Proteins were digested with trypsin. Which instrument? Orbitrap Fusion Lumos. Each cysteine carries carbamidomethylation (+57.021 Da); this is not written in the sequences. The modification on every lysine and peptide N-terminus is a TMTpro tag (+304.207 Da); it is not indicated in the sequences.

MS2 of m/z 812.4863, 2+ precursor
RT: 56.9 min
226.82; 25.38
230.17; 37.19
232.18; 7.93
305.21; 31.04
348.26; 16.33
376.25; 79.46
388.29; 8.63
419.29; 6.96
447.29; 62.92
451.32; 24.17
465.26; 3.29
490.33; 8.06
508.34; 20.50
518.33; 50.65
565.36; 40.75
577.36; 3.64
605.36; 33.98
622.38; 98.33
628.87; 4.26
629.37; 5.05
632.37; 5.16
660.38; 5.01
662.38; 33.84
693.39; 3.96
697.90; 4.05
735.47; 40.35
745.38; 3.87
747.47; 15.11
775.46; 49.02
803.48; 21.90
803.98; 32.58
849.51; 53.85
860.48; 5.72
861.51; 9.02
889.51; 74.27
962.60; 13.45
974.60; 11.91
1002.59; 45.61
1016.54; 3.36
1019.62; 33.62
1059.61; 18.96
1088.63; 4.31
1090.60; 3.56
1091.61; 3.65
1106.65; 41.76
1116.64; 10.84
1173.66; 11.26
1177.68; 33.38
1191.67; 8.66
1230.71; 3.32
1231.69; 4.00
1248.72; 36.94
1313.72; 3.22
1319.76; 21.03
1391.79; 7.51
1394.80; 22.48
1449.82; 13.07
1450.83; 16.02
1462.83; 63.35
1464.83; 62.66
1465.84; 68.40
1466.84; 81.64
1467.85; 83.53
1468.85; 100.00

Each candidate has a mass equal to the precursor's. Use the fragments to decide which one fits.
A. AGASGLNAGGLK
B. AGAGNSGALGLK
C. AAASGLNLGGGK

Candidate C. Matched ions (b and y): 4 for A, 4 for B and 22 for C.

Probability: 99%
Annotation:
* 622.38 = y4
* 376.25 = b1
* 889.51 = b7
* 447.29 = b2
* 849.51 = y6
* 518.33 = b3
* 775.46 = b6
* 1002.59 = b8
* 1106.65 = y9
* 565.36 = y3
* 735.47 = y5
* 1248.72 = y11
* 605.36 = b4
* 662.38 = b5
* 1019.62 = y8
* 1177.68 = y10
* 803.98 = parent-NH3++
* 305.21 = cleaved tag
* 451.32 = y1
* 803.48 = parent-H2O++
* 508.34 = y2
* 1059.61 = b9
* 348.26 = a1
* 747.47 = a6
* 962.60 = y7
* 974.60 = a8
* 1173.66 = b11
* 1116.64 = b10
* 861.51 = a7
* 490.33 = a3
* 419.29 = a2
* 1088.63 = y9-H2O
* 1231.69 = y11-NH3
* 577.36 = a4
* 1230.71 = y11-H2O